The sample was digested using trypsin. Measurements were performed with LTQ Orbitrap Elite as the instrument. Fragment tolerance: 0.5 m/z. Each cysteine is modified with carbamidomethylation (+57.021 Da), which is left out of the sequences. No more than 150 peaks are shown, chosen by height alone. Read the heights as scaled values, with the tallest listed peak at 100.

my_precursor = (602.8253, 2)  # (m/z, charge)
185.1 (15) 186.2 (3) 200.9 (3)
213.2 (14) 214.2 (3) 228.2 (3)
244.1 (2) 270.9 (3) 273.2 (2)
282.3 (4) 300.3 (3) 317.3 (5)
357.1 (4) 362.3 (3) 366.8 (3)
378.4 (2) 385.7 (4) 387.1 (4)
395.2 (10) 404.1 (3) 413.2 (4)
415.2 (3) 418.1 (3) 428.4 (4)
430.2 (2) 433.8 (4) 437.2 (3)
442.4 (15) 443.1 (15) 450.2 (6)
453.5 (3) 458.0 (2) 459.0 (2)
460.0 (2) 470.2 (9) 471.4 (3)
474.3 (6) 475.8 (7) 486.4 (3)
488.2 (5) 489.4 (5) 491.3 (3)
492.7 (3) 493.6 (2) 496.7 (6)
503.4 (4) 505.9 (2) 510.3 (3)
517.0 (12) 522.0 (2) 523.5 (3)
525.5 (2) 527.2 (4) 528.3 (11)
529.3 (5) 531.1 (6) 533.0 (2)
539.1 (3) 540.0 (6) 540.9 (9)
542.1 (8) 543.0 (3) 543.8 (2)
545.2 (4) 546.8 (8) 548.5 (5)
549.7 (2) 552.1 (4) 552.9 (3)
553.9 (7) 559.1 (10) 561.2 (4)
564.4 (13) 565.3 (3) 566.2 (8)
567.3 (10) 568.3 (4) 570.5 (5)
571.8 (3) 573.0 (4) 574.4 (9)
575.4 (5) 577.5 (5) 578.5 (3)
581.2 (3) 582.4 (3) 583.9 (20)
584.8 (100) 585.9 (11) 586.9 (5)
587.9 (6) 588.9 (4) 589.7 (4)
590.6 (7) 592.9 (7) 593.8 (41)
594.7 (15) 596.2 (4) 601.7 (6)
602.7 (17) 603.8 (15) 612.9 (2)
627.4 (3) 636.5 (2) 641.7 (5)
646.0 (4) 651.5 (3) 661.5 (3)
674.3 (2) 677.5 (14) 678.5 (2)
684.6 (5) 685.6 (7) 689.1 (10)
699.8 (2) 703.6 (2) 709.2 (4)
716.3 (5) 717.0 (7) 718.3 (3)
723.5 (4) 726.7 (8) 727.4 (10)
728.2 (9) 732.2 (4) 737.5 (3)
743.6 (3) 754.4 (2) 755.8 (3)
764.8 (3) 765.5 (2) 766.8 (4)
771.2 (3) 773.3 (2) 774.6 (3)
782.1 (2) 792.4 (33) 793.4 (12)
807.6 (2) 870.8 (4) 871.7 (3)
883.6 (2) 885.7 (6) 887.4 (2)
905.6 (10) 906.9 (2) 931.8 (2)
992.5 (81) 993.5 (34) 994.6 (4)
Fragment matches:
564.4: y5
677.5: y6 +L
792.4: y7 +D
905.6: y8 +I
992.5: y9 +S
213.2: b2 +LV
300.3: b3 +S
528.3: b5 +ID
737.5: b7-18
185.1: a2
593.8: p-18^2
529.3: b5+i
565.3: y5+i
678.5: y6+i
793.4: y7+i
993.5: y9+i
Peptide matches:
1. LVSIDLNDTSK (prob. 99%)
Molecular formula: C51H89N13O20
Monoisotopic mass: 1203.6347 Da
Share of listed intensity explained: 28%
Backbone bonds with an ion: 5 of 10
Residues whose order the peaks leave open: L1-V2, N7-K11